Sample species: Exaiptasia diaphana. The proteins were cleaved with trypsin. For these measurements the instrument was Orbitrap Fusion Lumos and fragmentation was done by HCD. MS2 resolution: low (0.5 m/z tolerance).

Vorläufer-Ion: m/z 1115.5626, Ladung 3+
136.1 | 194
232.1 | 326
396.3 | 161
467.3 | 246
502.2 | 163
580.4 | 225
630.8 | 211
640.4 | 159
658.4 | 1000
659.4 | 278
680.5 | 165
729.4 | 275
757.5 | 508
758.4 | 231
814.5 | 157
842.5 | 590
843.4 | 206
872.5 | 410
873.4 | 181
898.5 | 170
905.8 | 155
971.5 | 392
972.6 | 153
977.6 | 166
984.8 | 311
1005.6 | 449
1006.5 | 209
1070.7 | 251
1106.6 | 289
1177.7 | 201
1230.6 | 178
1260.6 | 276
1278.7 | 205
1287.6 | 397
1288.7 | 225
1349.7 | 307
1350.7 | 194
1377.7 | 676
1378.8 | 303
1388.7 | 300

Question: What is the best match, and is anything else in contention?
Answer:
  RDDDNLIYTATVPLGQALTGC[Carbamidomethyl]VVDVPTLDGR [firm]

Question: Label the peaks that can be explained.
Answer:
232.1 → y2
658.4 → y6
757.5 → y7
872.5 → y8
971.5 → y9
1070.7 → y10
1230.6 → y11
1287.6 → y12
1388.7 → y13
984.8 → y19++
502.2 → b4
729.4 → b6
842.5 → b7
1005.6 → b8
1106.6 → b9
1177.7 → b10
1278.7 → b11
1377.7 → b12
580.4 → b10-H2O++
1260.6 → b11-H2O
977.6 → a8
1349.7 → a12
136.1 → Y immonium
659.4 → y6 isotope
758.4 → y7 isotope
843.4 → b7 isotope
873.4 → y8 isotope
972.6 → y9 isotope
1006.5 → b8 isotope
1288.7 → y12 isotope
1378.8 → b12 isotope

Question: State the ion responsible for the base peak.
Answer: m/z 658.4 is labelled y6, which refers to the last 6 residues (PTLDGR), charge 1+.

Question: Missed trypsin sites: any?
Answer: 1, on the C-terminal side of R1.

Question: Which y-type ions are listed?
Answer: y2, y6, y7, y8, y9, y10, y11, y12, y13 and y19.

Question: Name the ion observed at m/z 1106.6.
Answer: m/z 1106.6: b9, the first 9 residues (RDDDNLIYT), charge 1+.